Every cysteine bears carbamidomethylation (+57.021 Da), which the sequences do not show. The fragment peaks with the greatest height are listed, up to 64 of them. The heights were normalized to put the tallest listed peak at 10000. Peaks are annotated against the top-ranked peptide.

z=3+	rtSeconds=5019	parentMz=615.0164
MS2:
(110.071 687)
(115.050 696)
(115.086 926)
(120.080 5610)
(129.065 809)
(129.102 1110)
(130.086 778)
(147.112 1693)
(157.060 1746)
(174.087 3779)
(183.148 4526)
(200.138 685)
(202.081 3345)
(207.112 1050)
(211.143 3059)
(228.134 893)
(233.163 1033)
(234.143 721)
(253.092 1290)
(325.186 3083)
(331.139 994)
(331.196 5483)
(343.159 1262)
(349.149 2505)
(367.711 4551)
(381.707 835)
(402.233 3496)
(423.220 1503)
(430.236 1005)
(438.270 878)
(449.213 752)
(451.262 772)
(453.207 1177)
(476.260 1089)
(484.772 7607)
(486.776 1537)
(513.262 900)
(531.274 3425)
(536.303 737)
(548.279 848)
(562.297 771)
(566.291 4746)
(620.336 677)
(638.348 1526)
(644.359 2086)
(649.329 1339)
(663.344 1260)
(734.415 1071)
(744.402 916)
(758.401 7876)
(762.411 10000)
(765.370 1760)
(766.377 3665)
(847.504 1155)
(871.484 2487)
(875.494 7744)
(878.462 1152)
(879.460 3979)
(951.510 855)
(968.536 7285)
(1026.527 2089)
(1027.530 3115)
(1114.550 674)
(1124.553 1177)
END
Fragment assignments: 147.112 [y1 +K] | 234.143 [y2 +S] | 331.196 [y3 +P] | 402.233 [y4 +A] | 531.274 [y5 +E] | 644.359 [y6 +I] | 758.401 [y7 +N] | 871.484 [y8 +L] | 968.536 [y9 +P] | 484.772 [y9++] | 451.262 [b4] | 566.291 [b5 +D] | 663.344 [b6 +P] | 762.411 [b7 +V] | 381.707 [b7++] | 875.494 [b8 +L] | 486.776 [b9++ +P] | 129.102 [y1-H2O] | 130.086 [y1-NH3] | 513.262 [y5-H2O] | 951.510 [y9-NH3] | 476.260 [y9-NH3++] | 548.279 [b5-H2O] | 744.402 [b7-H2O] | 734.415 [a7] | 847.504 [a8] | 183.148 [internal LP-CO] | 200.138 [internal LN-CO] | 211.143 [internal LP] | 228.134 [internal LN] | 253.092 [internal HD] | 325.186 [internal PLN] | 438.270 [internal LPLN] | 449.213 [internal HDPV] | 453.207 [internal SLHD] | 638.348 [internal PLNIEA] | 110.071 [Imm-H]
Sequence: LSLHDPVLPLNIEAPSK
Confidence: 99%
Precursor mass error: +1.2 ppm
Intensity explained: 65%
Backbone bonds with an ion: 13 of 16
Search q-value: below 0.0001
Precursor neutral mass: 1842.027 Da
Order not fixed by the main ion series: L1-H4

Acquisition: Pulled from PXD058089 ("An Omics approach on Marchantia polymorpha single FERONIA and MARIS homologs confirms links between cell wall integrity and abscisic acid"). The biological material was derived from Marchantia polymorpha. Conditions of this sample: run type: fraction series; material: thallus with rhizoids; pooled conditions: Tak-1, Tak-2, Mpfer-1, Mpmri-1; extract: strong cation exchange fractionation; fraction: SCX fraction 8. Digestion enzyme: trypsin. Run on Q Exactive Plus, fragmented with HCD.